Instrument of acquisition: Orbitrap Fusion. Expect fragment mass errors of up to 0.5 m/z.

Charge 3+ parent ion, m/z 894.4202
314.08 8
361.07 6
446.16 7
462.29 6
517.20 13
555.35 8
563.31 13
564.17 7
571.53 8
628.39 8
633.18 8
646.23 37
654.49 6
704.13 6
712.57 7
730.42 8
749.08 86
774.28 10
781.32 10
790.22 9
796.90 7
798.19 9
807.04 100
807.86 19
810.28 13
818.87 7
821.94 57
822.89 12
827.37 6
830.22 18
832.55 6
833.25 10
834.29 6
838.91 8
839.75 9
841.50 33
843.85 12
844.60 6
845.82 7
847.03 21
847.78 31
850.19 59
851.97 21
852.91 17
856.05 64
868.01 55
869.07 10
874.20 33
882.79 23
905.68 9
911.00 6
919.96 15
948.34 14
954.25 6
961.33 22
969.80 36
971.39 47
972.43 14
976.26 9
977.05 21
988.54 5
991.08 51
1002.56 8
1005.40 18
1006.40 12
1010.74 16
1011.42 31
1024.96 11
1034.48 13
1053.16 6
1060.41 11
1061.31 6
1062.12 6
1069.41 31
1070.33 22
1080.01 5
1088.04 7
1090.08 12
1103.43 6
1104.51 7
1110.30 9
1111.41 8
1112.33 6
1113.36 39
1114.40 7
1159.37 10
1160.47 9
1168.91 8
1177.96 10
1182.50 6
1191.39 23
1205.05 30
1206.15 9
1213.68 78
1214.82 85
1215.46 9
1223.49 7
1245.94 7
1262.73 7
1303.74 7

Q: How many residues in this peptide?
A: 22 residues in total.

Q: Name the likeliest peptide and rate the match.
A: [TMT6plex]-ESAEQSSGPGPSLRPQNS[Phospho]TTWR - fairly high; [TMT6plex]-ESAEQSSGPGPSLRPQNST[Phospho]TWR - very low
Localization is not certain.

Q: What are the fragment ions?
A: 361.07 is y(2), 446.16 is b(2), 462.29 is y(3), 517.20 is b(3), 563.31 is y(4), 628.39 is b(4)-H2O, 646.23 is b(4), 730.42 is y(5), 774.28 is b(5), 790.22 is y(13)²⁺ or y(14)-H3PO4²⁺, 807.04 is b(14)²⁺, 827.37 is y(6)-NH3, 838.91 is y(14)²⁺, 905.68 is y(17)-H3PO4²⁺, 919.96 is b(16)²⁺, 948.34 is b(7), 969.80 is y(18)-H3PO4²⁺, 971.39 is y(8)-H3PO4, 988.54 is b(8)-NH3, 1005.40 is b(8), 1006.40 is b(8) M+1, 1011.42 is b(18)-H3PO4²⁺, 1060.41 is b(18)²⁺, 1069.41 is y(8), 1070.33 is y(8) M+1, 1113.36 is y(21)-H3PO4²⁺, 1159.37 is b(10), 1205.05 is b(21)-H3PO4²⁺